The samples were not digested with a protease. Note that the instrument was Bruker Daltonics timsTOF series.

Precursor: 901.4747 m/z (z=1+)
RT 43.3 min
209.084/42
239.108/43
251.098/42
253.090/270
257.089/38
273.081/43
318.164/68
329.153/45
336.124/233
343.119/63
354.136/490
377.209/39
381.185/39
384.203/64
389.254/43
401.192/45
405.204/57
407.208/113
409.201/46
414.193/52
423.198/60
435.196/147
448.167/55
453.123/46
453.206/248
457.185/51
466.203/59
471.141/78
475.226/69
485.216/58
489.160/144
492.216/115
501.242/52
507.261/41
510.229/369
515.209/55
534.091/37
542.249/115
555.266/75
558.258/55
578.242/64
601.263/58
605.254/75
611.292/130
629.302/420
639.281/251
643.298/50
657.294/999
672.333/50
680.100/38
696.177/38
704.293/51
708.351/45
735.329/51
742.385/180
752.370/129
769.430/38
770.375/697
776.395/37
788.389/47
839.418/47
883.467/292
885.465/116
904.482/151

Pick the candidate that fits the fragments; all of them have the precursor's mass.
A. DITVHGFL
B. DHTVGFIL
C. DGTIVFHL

Which one? B, DHTVGFIL.

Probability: 99%
Explained peaks: 253.09: b2 | 354.14: b3 | 453.21: b4 | 510.23: b5 | 657.29: b6 | 770.38: b7 | 435.20: b4-H2O | 492.22: b5-H2O | 639.28: b6-H2O | 752.37: b7-H2O | 629.30: a6 | 742.39: a7 | 883.47: parent-H2O | 239.11: int. HT | 405.20: int. TVGF